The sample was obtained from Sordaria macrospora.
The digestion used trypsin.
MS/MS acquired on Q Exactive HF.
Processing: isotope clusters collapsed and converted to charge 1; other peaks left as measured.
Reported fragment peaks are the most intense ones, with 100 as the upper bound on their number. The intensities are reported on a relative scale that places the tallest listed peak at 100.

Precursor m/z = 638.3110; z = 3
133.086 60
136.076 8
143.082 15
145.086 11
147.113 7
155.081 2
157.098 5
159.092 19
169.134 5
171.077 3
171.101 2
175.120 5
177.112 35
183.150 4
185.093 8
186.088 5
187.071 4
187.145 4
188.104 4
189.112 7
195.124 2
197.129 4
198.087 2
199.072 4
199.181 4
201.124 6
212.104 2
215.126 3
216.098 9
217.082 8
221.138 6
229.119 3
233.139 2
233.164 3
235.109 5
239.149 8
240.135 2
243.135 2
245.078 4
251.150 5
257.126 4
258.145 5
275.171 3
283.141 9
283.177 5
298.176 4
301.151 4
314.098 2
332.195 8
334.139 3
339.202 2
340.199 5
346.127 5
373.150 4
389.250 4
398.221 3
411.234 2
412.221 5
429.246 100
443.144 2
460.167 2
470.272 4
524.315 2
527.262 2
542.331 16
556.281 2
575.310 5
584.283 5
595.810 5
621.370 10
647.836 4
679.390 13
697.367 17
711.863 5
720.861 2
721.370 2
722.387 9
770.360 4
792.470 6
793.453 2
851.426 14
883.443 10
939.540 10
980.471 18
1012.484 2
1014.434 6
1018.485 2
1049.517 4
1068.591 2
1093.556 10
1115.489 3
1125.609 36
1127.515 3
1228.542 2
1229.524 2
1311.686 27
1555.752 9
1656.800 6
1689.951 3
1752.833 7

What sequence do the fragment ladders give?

The uncharged mass of the precursor at m/z 638.3110 (3+) is 1911.911 Da.

y-ion series, C-terminus onward, starting at 19.018 (water plus a proton):
y1 147.113: +128.095 = K
y2 275.171: +128.058 = Q
y3 332.195: +57.024 = G
y4 429.246: +97.051 = P
y5 542.331: +113.085 = L/I
y6 679.390: +137.059 = H
y7 792.470: +113.080 = L/I
y8 939.540: +147.070 = F
y9 1068.591: +129.051 = E
y10 1125.609: +57.018 = G
y11 1311.686: +186.077 = W
y13 1555.752: +244.066 = a gap that could be D + E
y14 1656.800: +101.048 = T
Beyond the last y ion, up to the whole peptide (MH+): 256.12 = tentatively Q + Q

b series from the N-terminal end, starting value H+ (1.007):
b2 143.082: +142.075 = tentatively A + A
b3 257.126: +114.044 = N

Putting the steps together: [142.075 Da]NT[244.066 Da]WGEFLHLPGQK. This is not a full sequence. Each L may be isoleucine.

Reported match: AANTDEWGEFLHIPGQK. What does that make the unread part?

142.075 Da is AA, whose residues add up to 142.074.
244.066 Da is DE, whose residues add up to 244.070.
The peptide's calculated mass is 1911.912 Da.

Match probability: 0.99
Ions assigned: {"b2+": 143.08, "y1+": 147.11, "int(PG)": 155.08, "imm(W)": 159.09, "int(AN)": 186.09, "int(GE)": 187.07, "int(NT-CO)": 188.10, "int(NT-H2O)": 198.09, "int(TD-H2O)": 199.07, "y4++": 215.13, "int(NT)": 216.10, "int(TD)": 217.08, "int(DE)": 245.08, "int(LH)": 251.15, "b3+": 257.13, "y2-NH3+": 258.15, "y2+": 275.17, "int(PGQ)": 283.14, "y3+": 332.20, "int(GEF)": 334.14, "y6++": 340.20, "int(TDE)": 346.13, "int(EWG)": 373.15, "int(FLH)": 398.22, "y4-H2O+": 411.23, "y4-NH3+": 412.22, "y4+": 429.25, "int(NTDE)": 460.17, "y8++": 470.27, "int(EFLH)": 527.26, "y5+": 542.33, "y11-NH3++": 647.84, "y6+": 679.39, "y12-H2O++": 711.86, "y12++": 720.86, "y7+": 792.47, "y8+": 939.54, "y9+": 1068.59, "y10+": 1125.61, "y11+": 1311.69, "y13+": 1555.75, "y14+": 1656.80, "y15-H2O+": 1752.83}